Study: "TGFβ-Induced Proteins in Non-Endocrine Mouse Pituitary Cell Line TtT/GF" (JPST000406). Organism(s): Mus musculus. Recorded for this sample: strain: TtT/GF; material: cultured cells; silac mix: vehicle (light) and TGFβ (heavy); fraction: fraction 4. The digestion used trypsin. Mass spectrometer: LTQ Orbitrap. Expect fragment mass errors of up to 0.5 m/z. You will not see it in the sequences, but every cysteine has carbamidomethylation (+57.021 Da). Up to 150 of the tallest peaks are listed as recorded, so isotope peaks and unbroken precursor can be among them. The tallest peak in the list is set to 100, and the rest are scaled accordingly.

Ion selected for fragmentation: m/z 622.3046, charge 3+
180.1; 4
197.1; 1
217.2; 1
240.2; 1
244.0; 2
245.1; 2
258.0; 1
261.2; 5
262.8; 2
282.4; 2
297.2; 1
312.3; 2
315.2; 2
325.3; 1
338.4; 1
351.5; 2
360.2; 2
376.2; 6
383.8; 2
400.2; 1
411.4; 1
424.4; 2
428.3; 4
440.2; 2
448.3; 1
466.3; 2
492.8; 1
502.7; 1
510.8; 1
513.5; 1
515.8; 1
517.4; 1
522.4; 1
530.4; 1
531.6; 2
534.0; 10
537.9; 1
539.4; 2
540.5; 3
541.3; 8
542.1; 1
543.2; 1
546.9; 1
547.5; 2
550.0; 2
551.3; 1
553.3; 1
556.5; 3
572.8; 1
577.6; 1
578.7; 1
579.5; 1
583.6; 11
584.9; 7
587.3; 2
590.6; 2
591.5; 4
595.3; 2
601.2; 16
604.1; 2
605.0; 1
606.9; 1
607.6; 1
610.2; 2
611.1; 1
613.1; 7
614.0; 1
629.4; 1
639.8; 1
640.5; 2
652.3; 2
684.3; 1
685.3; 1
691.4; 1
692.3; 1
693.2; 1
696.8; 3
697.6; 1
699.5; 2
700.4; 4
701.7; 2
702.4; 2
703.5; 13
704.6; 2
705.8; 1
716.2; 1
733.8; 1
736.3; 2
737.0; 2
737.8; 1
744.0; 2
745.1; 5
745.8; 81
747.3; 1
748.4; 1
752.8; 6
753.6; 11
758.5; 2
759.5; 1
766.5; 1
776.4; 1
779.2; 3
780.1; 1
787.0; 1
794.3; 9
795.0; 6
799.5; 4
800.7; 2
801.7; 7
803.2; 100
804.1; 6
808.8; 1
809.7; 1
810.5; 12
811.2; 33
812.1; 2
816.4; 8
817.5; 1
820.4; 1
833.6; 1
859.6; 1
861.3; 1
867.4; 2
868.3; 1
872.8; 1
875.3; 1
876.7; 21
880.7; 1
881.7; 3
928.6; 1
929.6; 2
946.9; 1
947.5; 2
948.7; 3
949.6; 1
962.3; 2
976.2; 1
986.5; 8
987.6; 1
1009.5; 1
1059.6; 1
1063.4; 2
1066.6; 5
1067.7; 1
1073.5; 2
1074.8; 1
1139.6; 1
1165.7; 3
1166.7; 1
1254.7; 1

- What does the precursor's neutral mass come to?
  Take the m/z, subtract 1.00728, multiply what remains by 3, and you get 1863.892 Da.

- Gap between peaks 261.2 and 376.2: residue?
  Measured gap 115.0 versus residue mass 115.0: a match to aspartate (D).

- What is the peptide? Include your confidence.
  1. IM[Oxidation]DPNIVGNEHYDVAR[Label:13C(6)] (0.99)

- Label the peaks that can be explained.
  y3: 351.5
y9: 1066.6
y9^2: 534.0
y10: 1165.7
y10^2: 583.6
y13^2: 745.8
y14^2: 803.2
y15^2: 876.7
b2: 261.2
b3: 376.2
b7: 799.5
b10-H2O^2: 541.3
y14-H2O^2 or y14-NH3^2: 794.3
b7 isotope: 800.7
y9 isotope: 1067.7
y10 isotope: 1166.7

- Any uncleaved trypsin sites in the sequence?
  None were missed.

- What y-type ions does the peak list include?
  y3, y9, y10, y13, y14 and y15.